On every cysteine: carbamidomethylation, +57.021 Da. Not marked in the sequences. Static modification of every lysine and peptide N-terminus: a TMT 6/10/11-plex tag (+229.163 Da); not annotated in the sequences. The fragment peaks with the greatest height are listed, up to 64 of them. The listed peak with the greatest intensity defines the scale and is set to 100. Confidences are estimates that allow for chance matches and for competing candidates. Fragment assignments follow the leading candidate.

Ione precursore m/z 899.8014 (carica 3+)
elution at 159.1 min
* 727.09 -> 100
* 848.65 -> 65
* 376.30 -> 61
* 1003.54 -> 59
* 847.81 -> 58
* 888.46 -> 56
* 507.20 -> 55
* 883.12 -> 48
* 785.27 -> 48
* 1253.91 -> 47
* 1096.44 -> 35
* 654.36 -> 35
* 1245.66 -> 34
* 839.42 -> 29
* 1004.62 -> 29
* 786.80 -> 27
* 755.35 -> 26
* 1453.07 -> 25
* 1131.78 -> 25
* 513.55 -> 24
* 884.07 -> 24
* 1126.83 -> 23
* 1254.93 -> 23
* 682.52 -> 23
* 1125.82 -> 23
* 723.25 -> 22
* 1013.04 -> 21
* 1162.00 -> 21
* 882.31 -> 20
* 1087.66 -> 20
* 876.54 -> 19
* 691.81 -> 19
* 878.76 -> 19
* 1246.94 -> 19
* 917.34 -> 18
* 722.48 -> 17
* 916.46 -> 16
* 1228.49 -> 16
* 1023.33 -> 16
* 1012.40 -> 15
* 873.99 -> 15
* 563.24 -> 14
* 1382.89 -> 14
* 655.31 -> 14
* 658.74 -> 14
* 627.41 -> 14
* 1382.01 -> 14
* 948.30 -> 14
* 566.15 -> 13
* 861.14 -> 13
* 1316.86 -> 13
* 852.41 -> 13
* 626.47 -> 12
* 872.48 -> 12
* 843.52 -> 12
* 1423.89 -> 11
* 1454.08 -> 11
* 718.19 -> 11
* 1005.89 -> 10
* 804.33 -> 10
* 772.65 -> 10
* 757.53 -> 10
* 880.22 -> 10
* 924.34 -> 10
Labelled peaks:
- y1, 376.30
- y2, 507.20
- b3, 513.55
- b4, 626.47
- b9^2, 627.41
- y3, 654.36
- y3 isotope, 655.31
- y9^2, 658.74
- b10-H2O^2, 682.52
- b10^2, 691.81
- b11-H2O^2, 718.19
- y10^2, 723.25
- b11^2, 727.09
- y4, 785.27
- y11^2, 786.80
- y12^2, 843.52
- b13^2, 847.81
- y5, 916.46
- b15-H2O^2, 948.30
- y6, 1003.54
- y6 isotope, 1004.62
- b17^2, 1096.44
- b8, 1125.82
- y7, 1131.78
- b18^2, 1162.00
- y8, 1245.66
- b9, 1253.91
- b9 isotope, 1254.93
- y9, 1316.86
- b10, 1382.01
- b10 isotope, 1382.89
- b11, 1453.07
- b11 isotope, 1454.08
Assignment: IAVIEQELQQANQSMMM(ox)MK
Assignment confidence: 90%
Alternatives: IAVIEQELQQANQSMM(ox)MMK (confidence 5%)
Modified residues: oxidation on M17; Formula: C108[13C]8H199N27[15N]2O35S4; Calculated mass: 2696.3775 Da; Precursor mass error: +1.8 ppm; Share of listed intensity explained: 60%; Bond coverage: 14 of 18; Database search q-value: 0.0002; Neutral mass: 2696.382 Da

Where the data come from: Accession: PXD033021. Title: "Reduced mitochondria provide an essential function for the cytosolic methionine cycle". The sample is from Paratrimastix pyriformis. The sample: material: cells; tmt channels: differential centrifugation subcellular fractions (LOPIT). The proteins had been digested by trypsin. Precursors were fragmented using CID; instrument: Orbitrap Fusion. MS2 resolution: low (0.5 m/z tolerance).